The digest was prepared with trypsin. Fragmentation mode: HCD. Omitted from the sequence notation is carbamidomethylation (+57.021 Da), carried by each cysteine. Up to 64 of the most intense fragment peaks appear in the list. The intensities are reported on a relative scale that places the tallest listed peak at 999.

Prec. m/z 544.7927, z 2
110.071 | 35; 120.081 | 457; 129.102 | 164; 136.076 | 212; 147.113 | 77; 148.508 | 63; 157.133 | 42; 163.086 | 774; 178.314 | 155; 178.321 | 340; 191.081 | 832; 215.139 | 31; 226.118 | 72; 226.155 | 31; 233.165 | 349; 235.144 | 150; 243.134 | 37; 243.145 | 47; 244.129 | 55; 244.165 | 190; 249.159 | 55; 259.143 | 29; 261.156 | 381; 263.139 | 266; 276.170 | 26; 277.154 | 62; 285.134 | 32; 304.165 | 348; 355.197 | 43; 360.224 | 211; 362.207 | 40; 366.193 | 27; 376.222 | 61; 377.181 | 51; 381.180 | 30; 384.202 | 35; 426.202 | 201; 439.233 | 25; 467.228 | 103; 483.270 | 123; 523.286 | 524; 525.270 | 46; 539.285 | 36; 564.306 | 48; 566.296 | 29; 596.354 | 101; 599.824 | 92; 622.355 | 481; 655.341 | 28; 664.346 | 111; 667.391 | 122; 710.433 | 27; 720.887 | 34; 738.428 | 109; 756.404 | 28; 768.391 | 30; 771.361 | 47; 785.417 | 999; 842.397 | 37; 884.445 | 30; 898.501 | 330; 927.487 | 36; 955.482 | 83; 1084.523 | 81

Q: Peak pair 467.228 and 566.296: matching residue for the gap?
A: Gap: 99.068 | Match: valine (V) | Residue mass: 99.068

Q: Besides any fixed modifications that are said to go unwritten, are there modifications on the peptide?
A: Yes, as follows: carbamylation on the N-terminus.

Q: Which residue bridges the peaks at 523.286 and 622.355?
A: The gap comes to 99.069. The residue that fits is valine (V), residue mass 99.068.

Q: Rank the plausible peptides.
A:
- [Carbamyl]-FLYVYVNK, 90%

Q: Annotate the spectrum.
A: 147.113 = y1 +K | 261.156 = y2 +N | 360.224 = y3 +V | 523.286 = y4 +Y | 622.355 = y5 +V | 785.417 = y6 +Y | 898.501 = y7 +L | 191.081 = b1 +[Carbamyl]-F | 304.165 = b2 +L | 467.228 = b3 +Y | 566.296 = b4 +V | 129.102 = y1-H2O | 243.145 = y2-H2O | 244.129 = y2-NH3 | 768.391 = y6-NH3 | 163.086 = a1 | 276.170 = a2 | 439.233 = a3 | 235.144 = internal YV-CO | 249.159 = internal LY-CO | 263.139 = internal YV | 277.154 = internal LY | 362.207 = internal VYV | 376.222 = internal LYV | 377.181 = internal YVN | 426.202 = internal YVY | 525.270 = internal YVYV | 539.285 = internal LYVY | 120.081 = imm F | 136.076 = imm Y

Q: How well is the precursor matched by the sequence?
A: theoretical_mz=544.7924; error=+0.6 ppm.

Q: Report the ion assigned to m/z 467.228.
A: The ion b3 gives the peak at m/z 467.228; it corresponds to the first 3 residues (FLY), charge 1+.

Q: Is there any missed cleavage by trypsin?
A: No, none.